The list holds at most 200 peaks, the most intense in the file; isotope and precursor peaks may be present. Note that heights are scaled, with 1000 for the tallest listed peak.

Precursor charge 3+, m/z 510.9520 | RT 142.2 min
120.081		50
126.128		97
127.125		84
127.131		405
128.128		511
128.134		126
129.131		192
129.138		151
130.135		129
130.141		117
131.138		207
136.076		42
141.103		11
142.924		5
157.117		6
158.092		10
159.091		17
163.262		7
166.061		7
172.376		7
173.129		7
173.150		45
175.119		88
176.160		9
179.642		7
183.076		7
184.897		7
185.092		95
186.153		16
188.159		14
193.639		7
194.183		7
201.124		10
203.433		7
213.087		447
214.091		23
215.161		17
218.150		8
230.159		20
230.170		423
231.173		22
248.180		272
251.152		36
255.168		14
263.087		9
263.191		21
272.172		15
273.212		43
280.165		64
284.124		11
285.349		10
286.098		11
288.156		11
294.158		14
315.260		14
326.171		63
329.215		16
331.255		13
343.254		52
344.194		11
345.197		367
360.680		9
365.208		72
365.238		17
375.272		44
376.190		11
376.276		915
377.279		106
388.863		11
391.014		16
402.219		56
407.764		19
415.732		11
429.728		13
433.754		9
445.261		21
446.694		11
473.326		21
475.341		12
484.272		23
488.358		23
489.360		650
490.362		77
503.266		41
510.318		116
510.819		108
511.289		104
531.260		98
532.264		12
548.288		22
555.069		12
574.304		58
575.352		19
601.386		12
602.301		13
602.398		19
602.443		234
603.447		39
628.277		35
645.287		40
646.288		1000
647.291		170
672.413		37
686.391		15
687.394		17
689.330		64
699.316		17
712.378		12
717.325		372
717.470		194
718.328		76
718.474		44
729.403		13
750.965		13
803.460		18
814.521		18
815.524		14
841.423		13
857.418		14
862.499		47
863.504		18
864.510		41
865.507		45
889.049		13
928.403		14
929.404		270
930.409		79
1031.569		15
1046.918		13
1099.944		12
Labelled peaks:
mz,ion
646.288,b4
376.276,y1
489.360,y2
128.128,reporter
213.087,internal-PD
230.170,tag ion
127.131,reporter
717.325,b5
345.197,b1
929.404,b7
602.443,y3
131.138,reporter
717.470,y4
129.131,reporter
647.291,b4 13C
129.138,reporter
130.135,reporter
128.134,reporter
130.141,reporter
377.279,y1 13C
531.260,b3
126.128,reporter
185.092,internal-PD-CO
127.125,reporter
930.409,b7 13C
490.362,y2 13C
718.328,b5 13C
689.330,a5
326.171,internal-PDL
402.219,b2
718.474,y4 13C
503.266,a3
603.447,y3 13C
628.277,b4-H2O
214.091,internal-PD 13C
231.173,tag ion 13C
407.764,y5^2+
814.521,y5
699.316,b5-H2O
815.524,y5 13C
532.264,b3 13C
284.124,internal-DAP
Peptide matches:
1) (tmt)-N(deam)GEDAPDLLK(tmt)	confident
Calculated monoisotopic mass: 1529.8343 Da; Share of listed intensity explained: 78%; Backbone bonds with an ion: 9 of 9; Taxon: Homo sapiens; Precursor neutral mass: 1529.834 Da

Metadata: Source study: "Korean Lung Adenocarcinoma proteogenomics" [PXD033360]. The sample was sourced from Homo sapiens. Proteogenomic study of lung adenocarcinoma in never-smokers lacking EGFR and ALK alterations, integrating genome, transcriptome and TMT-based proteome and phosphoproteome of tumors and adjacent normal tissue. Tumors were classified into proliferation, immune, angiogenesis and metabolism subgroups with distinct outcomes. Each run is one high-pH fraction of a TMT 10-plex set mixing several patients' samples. Experimental condition: material: lung tissue; clinical group: never-smoker lung adenocarcinoma without EGFR or ALK alteration; extract: tryptic peptides, high-pH reversed-phase fraction, global proteome; fraction: 12. Enzyme: trypsin. Instrument = Q Exactive; fragmentation = HCD.